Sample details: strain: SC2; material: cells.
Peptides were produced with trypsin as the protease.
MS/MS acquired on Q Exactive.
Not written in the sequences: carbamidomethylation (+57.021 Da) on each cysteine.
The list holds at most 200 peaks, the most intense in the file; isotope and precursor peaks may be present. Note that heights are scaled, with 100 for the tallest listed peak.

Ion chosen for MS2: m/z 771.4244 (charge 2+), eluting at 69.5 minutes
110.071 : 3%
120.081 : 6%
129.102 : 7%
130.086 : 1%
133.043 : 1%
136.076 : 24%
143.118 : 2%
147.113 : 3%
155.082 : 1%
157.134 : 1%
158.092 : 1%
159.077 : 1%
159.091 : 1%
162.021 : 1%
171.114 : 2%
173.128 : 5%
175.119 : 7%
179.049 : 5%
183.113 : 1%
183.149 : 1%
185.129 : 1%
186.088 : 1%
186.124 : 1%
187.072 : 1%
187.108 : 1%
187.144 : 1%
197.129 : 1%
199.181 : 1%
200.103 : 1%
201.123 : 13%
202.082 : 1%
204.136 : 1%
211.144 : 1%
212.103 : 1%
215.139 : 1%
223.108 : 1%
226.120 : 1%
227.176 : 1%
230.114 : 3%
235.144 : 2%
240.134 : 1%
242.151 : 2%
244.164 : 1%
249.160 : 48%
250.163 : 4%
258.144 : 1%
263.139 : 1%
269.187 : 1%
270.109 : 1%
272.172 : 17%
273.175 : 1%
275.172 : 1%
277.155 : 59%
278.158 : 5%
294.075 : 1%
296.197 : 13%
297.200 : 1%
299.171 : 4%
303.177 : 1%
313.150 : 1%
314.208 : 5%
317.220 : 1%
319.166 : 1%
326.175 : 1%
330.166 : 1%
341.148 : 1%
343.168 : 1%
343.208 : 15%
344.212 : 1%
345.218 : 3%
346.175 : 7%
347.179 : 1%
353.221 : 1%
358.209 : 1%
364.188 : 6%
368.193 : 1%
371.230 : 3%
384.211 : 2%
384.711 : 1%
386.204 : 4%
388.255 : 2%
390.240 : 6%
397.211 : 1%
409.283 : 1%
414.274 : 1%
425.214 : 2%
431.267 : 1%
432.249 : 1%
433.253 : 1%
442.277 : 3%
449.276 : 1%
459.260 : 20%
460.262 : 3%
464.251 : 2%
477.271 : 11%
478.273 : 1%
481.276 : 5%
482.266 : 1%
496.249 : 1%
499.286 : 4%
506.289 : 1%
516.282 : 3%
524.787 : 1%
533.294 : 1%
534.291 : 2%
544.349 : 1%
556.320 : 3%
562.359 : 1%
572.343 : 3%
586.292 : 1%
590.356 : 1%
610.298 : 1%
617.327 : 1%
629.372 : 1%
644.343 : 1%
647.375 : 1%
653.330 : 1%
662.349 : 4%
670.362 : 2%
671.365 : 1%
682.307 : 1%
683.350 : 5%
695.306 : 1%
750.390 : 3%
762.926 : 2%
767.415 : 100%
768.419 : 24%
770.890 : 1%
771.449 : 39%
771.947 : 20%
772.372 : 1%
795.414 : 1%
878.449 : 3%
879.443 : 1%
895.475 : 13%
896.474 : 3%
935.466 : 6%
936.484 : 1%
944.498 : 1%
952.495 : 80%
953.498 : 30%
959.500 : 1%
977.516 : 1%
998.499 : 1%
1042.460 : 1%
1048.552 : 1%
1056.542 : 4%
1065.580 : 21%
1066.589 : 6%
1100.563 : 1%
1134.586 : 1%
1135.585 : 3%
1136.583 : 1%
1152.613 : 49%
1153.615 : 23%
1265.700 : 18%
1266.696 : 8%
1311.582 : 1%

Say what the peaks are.
175.119 is y1 | 272.172 is y2 | 343.208 is y3 | 442.277 is y4 | 556.320 is y5 | 670.362 is y6 | 767.415 is y7 | 384.211 is y7++ | 895.475 is y8 | 952.495 is y9 | 1065.580 is y10 | 533.294 is y10++ | 1152.613 is y11 | 1265.700 is y12 | 277.155 is b2 | 390.240 is b3 | 477.271 is b4 | 590.356 is b5 | 647.375 is b6 | 158.092 is y1-NH3 | 653.330 is y6-NH3 | 750.390 is y7-NH3 | 878.449 is y8-NH3 | 935.466 is y9-NH3 | 1048.552 is y10-NH3 | 1135.585 is y11-NH3 | 459.260 is b4-H2O | 572.343 is b5-H2O | 249.160 is a2 | 449.276 is a4 | 562.359 is a5 | 143.118 is int LG-CO | 171.114 is int LG | 173.128 is int IS-CO | 183.113 is int IS-H2O | 186.088 is int GQ | 201.123 is int IS | 212.103 is int PN | 226.120 is int QP | 240.134 is int SLG-H2O | 258.144 is int SLG | 296.197 is int ISL-H2O | 299.171 is int LGQ | 314.208 is int ISL | 346.175 is int YIS-H2O | 364.188 is int YIS | 371.230 is int ISLG | 386.204 is int SLGQ | 425.214 is int PNNV | 496.249 is int PNNVA | 136.076 is imm(Y) | 250.163 is a2 13C | 273.175 is y2 13C | 278.158 is b2 13C | 297.200 is int ISL-H2O 13C | 344.212 is y3 13C | 347.179 is int YIS-H2O 13C | 384.711 is y7++ 13C | 460.262 is b4-H2O 13C | 478.273 is b4 13C | 671.365 is y6 13C | 768.419 is y7 13C | 896.474 is y8 13C | 953.498 is y9 13C | 1066.589 is y10 13C | 1136.583 is y11-NH3 13C | 1153.615 is y11 13C | 1266.696 is y12 13C

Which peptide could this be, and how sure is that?
LYISLGQPNNVAPR 99%

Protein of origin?
Sorbosone dehydrogenase (EHO51_05375, A0A3G8M4H5, Methylocystis rosea), residues 171 to 184.